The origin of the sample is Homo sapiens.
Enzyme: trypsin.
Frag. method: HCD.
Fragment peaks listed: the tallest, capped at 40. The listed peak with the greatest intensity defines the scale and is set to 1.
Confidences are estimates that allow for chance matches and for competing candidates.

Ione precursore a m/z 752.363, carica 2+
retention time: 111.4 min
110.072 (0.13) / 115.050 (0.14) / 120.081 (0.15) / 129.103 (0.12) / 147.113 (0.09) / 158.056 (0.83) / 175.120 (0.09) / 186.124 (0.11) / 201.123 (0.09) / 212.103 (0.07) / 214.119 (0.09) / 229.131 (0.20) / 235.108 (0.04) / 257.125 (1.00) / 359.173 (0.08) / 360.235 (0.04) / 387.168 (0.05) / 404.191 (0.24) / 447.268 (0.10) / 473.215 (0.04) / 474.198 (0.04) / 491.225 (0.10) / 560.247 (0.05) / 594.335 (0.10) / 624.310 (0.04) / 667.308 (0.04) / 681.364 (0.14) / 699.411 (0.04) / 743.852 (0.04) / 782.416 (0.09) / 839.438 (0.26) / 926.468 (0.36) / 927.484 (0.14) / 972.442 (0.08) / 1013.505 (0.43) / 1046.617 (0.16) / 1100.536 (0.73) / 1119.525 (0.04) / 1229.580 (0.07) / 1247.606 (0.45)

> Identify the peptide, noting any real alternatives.
[Carbamyl]-NVFSSSGTSFSGRK [0.99]

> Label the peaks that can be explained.
147.113 -> y1 | 360.235 -> y3 | 447.268 -> y4 | 594.335 -> y5 | 681.364 -> y6 | 782.416 -> y7 | 839.438 -> y8 | 926.468 -> y9 | 1013.505 -> y10 | 1100.536 -> y11 | 1247.606 -> y12 | 624.310 -> y12++ | 158.056 -> b1 | 257.125 -> b2 | 404.191 -> b3 | 491.225 -> b4 | 129.103 -> y1-H2O | 1229.580 -> y12-H2O | 387.168 -> b3-NH3 | 473.215 -> b4-H2O | 474.198 -> b4-NH3 | 560.247 -> b5-H2O | 229.131 -> a2 | 743.852 -> prec-NH3++ | 235.108 -> internal-FS | 120.081 -> imm. F

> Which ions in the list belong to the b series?
b1, b2, b3 and b4.

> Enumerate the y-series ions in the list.
y1, y3, y4, y5, y6, y7, y8, y9, y10, y11 and y12.

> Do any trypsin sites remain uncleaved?
1, after R13.